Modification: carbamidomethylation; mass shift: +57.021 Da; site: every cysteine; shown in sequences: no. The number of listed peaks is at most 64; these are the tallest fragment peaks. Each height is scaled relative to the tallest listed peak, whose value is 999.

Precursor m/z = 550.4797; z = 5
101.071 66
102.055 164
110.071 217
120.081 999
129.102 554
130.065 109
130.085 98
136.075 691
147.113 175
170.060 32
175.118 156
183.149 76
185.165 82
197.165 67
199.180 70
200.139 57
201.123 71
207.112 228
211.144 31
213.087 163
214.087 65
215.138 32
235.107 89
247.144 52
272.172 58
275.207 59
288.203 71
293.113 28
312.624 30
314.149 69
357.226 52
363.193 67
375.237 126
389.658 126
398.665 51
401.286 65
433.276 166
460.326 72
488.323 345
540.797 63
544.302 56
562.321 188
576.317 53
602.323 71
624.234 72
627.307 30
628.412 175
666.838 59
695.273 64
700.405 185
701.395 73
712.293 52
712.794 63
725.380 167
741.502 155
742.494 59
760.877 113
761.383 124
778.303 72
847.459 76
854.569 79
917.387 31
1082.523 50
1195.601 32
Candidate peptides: {"KFVIPDFM[Oxidation]SFTSHIDELYESAKK": "99%"}
Modified residues: oxidation on M8 | Molecular formula: C127H190N28O38S | Precursor mass error: +3.8 ppm | Observed mass: 2747.362 Da
Ion assignments:
ion	m/z
E immonium	102.055
H immonium	110.071
F immonium	120.081
y1-H2O	129.102
y1-NH3	130.085
Y immonium	136.075
y1	147.113
internal-IP-CO	183.149
internal-AK	200.139
internal-SF-CO	207.112
internal-IP	211.144
internal-PD	213.087
internal-SF	235.107
internal-FV	247.144
y2	275.207
internal-YE	293.113
b3-H2O	357.226
y6^2	363.193
b3	375.237
y4	433.276
a4	460.326
b4	488.323
y5-H2O	544.302
y5	562.321
y11^2	666.838
b6	700.405
y6	725.380
y13^2	760.877
y13^2+i	761.383
b7	847.459
y9	1082.523
y10	1195.601

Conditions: Taxonomy: Homo sapiens. Peptides were produced with trypsin as the protease. Fragment ions were generated by HCD.